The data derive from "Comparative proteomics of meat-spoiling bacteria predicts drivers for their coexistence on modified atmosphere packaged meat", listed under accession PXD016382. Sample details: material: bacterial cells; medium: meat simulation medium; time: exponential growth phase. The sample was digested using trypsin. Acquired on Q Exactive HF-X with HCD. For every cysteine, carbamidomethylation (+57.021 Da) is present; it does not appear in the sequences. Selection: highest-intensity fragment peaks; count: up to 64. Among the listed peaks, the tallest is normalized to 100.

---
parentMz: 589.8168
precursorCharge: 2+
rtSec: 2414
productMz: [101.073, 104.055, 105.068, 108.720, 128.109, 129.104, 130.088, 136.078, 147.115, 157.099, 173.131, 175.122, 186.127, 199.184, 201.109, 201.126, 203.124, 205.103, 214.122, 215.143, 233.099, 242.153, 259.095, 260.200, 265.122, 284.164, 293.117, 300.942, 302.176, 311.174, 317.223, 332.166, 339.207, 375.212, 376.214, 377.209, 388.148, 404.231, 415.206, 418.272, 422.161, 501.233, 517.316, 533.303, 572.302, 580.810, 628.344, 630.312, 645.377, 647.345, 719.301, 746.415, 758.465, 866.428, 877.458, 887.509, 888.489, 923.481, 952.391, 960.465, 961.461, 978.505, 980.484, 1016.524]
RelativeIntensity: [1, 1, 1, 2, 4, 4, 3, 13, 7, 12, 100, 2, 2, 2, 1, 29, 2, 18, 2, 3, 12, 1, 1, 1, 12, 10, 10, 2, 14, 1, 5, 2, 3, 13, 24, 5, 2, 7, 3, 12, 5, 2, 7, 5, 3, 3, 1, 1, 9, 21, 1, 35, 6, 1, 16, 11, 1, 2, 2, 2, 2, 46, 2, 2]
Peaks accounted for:
a2 173.131
y9 978.505
y7 746.415
b2 201.126
y6 647.345
int. TM-CO 205.103
y8 877.458
b3 302.176
int. TM 233.099
y4 418.272
b3-H2O 284.164
y1 147.115
y5 533.303
y3 317.223
y1-H2O 129.104
b4-H2O 415.206
p-H2O²⁺ 580.810
y1-NH3 130.088
int. IT 215.143
int. VN-CO 186.127
int. VN 214.122
int. TMV 332.166
y2 260.200
imm M 104.055
Best candidate: SITMVNDTGIK
Match confidence: high
Chemical formula: C49H87N13O18S; Theoretical neutral mass: 1177.6013 Da; Bonds covered: 9 of 10; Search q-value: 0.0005; Protein match: Nucleoid occlusion protein (noc, A0A2R8A4P8); Position in protein: 266-276; Organism: Carnobacterium divergens; Residues the ladder does not order: S1-I2
Likely also present: YEELQITAGR [z=2] - y1 175.122, b2 293.117, y4 404.231, b3 422.161, y5 517.316, y6 645.377, y7 758.465, y8 887.509